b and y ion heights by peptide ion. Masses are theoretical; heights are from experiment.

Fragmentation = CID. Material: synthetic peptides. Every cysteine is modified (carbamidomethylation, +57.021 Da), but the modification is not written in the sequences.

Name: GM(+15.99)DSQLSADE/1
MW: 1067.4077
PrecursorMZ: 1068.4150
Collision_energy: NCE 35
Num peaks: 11
320.091 1 b3
407.123 4 b4
534.241 9 y5
535.182 13 b5
648.266 49 b6
662.299 10 y6
735.298 37 b7
749.331 7 y7
806.335 60 b8
864.358 6 y8
921.362 100 b9

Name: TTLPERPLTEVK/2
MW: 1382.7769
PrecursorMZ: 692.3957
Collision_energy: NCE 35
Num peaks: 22
203.103 1 b2
246.181 22 y2
375.224 3 y3
413.239 2 b4
476.271 6 y4
534.806 75 y9++
542.282 2 b5
569.809 6 b10++
591.348 39 y10++
619.343 5 b11++
641.872 4 y11++
686.408 8 y6
698.383 2 b6
795.436 2 b7
842.509 13 y7
908.520 10 b8
971.552 3 y8
1009.568 9 b9
1068.605 86 y9
1138.610 100 b10
1181.689 8 y10
1237.679 48 b11

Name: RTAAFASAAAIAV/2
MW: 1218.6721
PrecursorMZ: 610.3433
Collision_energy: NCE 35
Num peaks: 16
189.123 2 y2
302.207 2 y3
373.245 1 y4
424.225 6 b9++
459.743 33 b10++
515.319 3 y6
516.285 100 b11++
547.299 2 b5
551.804 85 b12++
602.351 4 y7
618.336 2 b6
705.368 1 b7
776.405 2 b8
847.442 4 b9
918.479 21 b10
1031.563 10 b11

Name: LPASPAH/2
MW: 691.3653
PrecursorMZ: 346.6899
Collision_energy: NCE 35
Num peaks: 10
156.077 3 y1
211.144 9 b2
282.181 2 b3
290.148 100 y6++
324.167 3 y3
411.199 4 y4
466.266 2 b5
482.236 23 y5
537.303 3 b6
579.289 7 y6

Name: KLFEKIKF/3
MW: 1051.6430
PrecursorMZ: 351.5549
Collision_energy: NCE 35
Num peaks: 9
166.086 17 y1
242.186 8 b2
259.652 17 b4++
268.184 25 y4++
332.705 17 y5++
406.239 25 y6++
407.265 33 y3
444.289 100 b7++
462.781 92 y7++

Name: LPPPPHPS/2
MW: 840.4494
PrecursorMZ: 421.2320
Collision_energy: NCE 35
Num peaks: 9
203.103 5 y2
211.144 32 b2
308.197 3 b3
316.164 69 y6++
364.690 44 y7++
534.267 6 y5
631.320 100 y6
639.361 4 b6
728.373 1 y7

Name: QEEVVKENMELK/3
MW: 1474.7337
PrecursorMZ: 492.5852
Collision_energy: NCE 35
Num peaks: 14
258.108 7 b2
260.197 50 y2
389.239 7 y3
446.234 100 y7++
478.738 3 b8++
520.280 7 y4
545.302 40 y9++
585.288 7 b5
608.779 10 b10++
609.824 47 y10++
634.323 10 y5
665.321 10 b11++
674.345 7 y11++
763.365 20 y6

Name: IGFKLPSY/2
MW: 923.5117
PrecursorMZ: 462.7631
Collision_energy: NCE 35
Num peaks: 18
171.113 30 b2
182.081 39 y1
223.642 1 b4++
269.113 14 y2
318.181 8 b3
328.710 3 b6++
366.166 48 y3
372.226 8 b7++
377.710 22 y6++
406.221 1 y7++
446.276 19 b4
479.250 13 y4
559.360 38 b5
607.345 29 y5
656.413 14 b6
743.445 70 b7
754.413 100 y6
811.435 92 y7

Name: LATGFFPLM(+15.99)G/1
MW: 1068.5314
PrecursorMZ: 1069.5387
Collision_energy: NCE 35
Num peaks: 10
433.212 100 y4
580.280 36 y5
637.334 11 b6
727.348 4 y6
734.387 3 b7
784.370 9 y7
847.471 18 b8
885.417 36 y8
956.455 4 y9
994.507 45 b9

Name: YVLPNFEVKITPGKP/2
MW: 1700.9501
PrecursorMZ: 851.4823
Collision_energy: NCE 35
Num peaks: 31
263.139 12 b2
376.223 8 b3
398.240 27 y4
473.276 1 b4
499.287 17 y5
545.800 1 b9++
558.327 2 y10++
587.319 7 b5
612.372 5 y6
615.348 4 y11++
663.874 97 y12++
701.392 2 b12++
720.417 70 y13++
729.903 4 b13++
734.387 7 b6
740.466 12 y7
769.951 3 y14++
793.951 100 b14++
839.535 7 y8
863.430 4 b7
962.498 10 b8
968.578 9 y9
1090.593 5 b9
1115.646 9 y10
1203.677 32 b10
1229.689 6 y11
1304.725 94 b11
1326.742 60 y12
1439.826 5 y13
1458.799 6 b13
1586.894 2 b14

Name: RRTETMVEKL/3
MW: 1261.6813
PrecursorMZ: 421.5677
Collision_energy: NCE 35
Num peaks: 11
132.102 6 y1
260.197 5 y2
272.154 3 b4++
313.210 1 b2
322.677 1 b5++
388.198 10 b6++
389.239 2 y3
437.732 27 b7++
488.308 12 y4
502.253 100 b8++
566.301 56 b9++